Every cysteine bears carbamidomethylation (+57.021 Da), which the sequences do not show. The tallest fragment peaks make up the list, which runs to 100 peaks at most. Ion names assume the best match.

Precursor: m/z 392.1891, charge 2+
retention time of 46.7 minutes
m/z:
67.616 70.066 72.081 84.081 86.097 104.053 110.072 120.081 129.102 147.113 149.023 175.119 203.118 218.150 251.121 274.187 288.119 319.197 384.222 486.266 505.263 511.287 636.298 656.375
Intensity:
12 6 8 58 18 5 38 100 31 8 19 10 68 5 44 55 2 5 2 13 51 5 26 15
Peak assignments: 147.113 is y1; 218.150 is y2; 319.197 is y3; 505.263 is y5; 636.298 is y6; 129.102 is y1-H2O; 251.121 is a2; 288.119 is internal GET; 84.081 is imm K-NH3; 104.053 is imm M; 120.081 is imm F
Matches:
1. FMGETAK: 99%
Formula: C34H54N8O11S
Precursor error: +0.5 ppm
Explained intensity: 56%
Cleavages seen: 5 of 6
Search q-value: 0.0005
Measured neutral mass: 782.364 Da
Residues the ladder does not order: G3-E4

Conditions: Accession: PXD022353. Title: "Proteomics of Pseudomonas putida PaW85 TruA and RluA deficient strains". Species of origin: Pseudomonas putida KT2440. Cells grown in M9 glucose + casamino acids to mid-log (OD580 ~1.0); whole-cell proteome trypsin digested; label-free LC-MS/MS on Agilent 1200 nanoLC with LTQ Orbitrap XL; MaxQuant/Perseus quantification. Protease used: trypsin. Spectra from LTQ Orbitrap XL.